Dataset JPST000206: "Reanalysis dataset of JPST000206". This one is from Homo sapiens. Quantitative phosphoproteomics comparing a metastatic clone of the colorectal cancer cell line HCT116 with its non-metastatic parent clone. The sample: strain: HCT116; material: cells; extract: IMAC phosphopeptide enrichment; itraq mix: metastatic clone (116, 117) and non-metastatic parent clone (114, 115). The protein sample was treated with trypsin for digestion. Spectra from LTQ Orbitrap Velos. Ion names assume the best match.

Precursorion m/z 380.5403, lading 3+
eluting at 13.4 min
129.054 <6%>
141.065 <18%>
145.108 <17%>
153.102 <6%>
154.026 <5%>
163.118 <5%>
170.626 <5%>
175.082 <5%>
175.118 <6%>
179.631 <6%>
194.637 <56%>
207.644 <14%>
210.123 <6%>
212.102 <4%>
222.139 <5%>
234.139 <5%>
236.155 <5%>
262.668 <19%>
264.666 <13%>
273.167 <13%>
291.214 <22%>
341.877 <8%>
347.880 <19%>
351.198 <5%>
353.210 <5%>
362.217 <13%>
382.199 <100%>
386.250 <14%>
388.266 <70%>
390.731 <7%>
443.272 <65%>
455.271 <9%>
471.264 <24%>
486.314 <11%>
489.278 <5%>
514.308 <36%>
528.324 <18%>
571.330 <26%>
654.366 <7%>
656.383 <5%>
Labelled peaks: [(291.21, "y(1) +K[+144.1021]"), (388.27, "y(2) +P"), (194.64, "y(2)++"), (273.17, "b(1) +[+144.1021]-Q"), (386.25, "b(2) +L"), (443.27, "b(3) +G"), (514.31, "b(4) +A"), (571.33, "b(5) +G"), (236.16, "y(3)-H3PO4++"), (528.32, "y(4)-H3PO4"), (264.67, "y(4)-H3PO4++"), (656.38, "y(6)-H3PO4"), (654.37, "b(6)-H3PO4"), (486.31, "a(4)"), (347.88, "precursor-H3PO4+++"), (145.11, "intact tag")]
Assignment: [+144.1021]-QLGAGT[+79.9663]PK[+144.1021]
Match probability: 0.99
Modifications: an iTRAQ 4-plex tag on the N-terminus, phosphorylation on T6 and an iTRAQ 4-plex tag on K8
Theoretical neutral mass: 1138.5991 Da
Error: -0.0 ppm
Backbone bonds with an ion: 7 of 7
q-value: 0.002
Protein match: SEC14-like protein 2 (SEC14L2, O76054)
Taxon: Homo sapiens
Neutral mass: 1138.599 Da
Order not fixed by the main ion series: none